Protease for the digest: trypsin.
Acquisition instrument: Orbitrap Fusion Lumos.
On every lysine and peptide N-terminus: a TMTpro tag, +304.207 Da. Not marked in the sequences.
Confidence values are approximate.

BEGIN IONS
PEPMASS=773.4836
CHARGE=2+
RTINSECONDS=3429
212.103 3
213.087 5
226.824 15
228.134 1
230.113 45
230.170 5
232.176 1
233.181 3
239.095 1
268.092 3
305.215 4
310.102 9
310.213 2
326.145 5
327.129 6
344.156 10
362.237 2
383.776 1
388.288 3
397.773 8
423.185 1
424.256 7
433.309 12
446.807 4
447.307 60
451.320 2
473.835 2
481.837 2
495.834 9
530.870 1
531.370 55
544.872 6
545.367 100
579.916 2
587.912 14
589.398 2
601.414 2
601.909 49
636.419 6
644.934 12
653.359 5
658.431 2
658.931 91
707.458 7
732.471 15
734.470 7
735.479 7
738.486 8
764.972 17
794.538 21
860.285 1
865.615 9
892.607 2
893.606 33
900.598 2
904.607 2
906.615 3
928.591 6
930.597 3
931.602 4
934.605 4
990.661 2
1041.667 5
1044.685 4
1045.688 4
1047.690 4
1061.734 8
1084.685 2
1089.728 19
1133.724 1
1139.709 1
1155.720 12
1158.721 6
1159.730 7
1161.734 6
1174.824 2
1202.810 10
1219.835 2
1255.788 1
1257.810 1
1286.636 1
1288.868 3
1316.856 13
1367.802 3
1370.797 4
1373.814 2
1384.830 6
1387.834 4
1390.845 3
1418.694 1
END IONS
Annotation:
230.113 → y2+
344.156 → y3+
653.359 → y6+
362.237 → b1+
794.538 → b2+
893.606 → b3+
990.661 → b4+
495.834 → b4++
1089.728 → b5+
545.367 → b5++
1202.810 → b6+
601.909 → b6++
1316.856 → b7+
658.931 → b7++
707.458 → b8++
212.103 → y2-H2O+
213.087 → y2-NH3+
326.145 → y3-H2O+
327.129 → y3-NH3+
865.615 → a3+
1061.734 → a5+
1174.824 → a6+
1288.868 → a7+
764.972 → p-NH3++
228.134 → int IN
310.213 → int PVI
424.256 → int PVIN
305.215 → tag ion
First choice: GKVPVINPN
Certainty: 0.99
PTMs: only the fixed ones | Precursor mass error: -0.6 ppm | Matched intensity: 56% | Backbone bonds with an ion: 8 of 8 | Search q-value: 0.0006 | Measured neutral mass: 1544.953 Da